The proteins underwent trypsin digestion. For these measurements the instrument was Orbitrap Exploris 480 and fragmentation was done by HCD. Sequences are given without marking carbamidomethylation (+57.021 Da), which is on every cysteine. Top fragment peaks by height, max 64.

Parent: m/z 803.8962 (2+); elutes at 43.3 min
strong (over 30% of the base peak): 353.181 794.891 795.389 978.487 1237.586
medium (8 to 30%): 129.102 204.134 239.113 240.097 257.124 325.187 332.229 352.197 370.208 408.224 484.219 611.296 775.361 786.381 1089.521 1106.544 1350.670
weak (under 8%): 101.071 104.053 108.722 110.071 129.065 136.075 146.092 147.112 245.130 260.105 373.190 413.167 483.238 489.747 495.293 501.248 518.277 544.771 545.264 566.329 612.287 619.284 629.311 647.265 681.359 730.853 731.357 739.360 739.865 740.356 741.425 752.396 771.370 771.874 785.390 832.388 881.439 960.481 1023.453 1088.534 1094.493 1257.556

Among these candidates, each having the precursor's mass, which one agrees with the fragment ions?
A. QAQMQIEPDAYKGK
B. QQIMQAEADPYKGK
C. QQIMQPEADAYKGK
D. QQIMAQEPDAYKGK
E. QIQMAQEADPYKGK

Chosen: C (QQIMQPEADAYKGK). Totals of matched b and y ions: 8 for A, 15 for B, 18 for C, 14 for D and 10 for E.

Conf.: 99%
Peak labels:
101.07: a1
104.05: Imm-M
129.10: y1-H2O
136.08: Imm-Y
147.11: y1
204.13: y2
239.11: b2-H2O
240.10: b2-NH3
245.13: int(IM)
257.12: b2
260.11: int(MQ)
332.23: y3
352.20: b3-H2O
353.18: b3-NH3
370.21: b3
373.19: int(QIM)
413.17: int(PEAD)
483.24: b4-H2O
484.22: b4-NH3
489.75: y9++
495.29: y4
501.25: b4
544.77: y10-H2O++
545.26: y10-NH3++
566.33: y5
611.30: b5-H2O
629.31: b5
647.27: int(PEADAY)
681.36: y6
731.36: y13-NH3++
739.87: y13++
752.40: y7
794.89: p-H2O++
795.39: p-NH3++
881.44: y8
960.48: y9-H2O
978.49: y9
1023.45: b9-H2O
1088.53: y10-H2O
1089.52: y10-NH3
1094.49: b10-H2O
1106.54: y10
1237.59: y11
1257.56: b11-H2O
1350.67: y12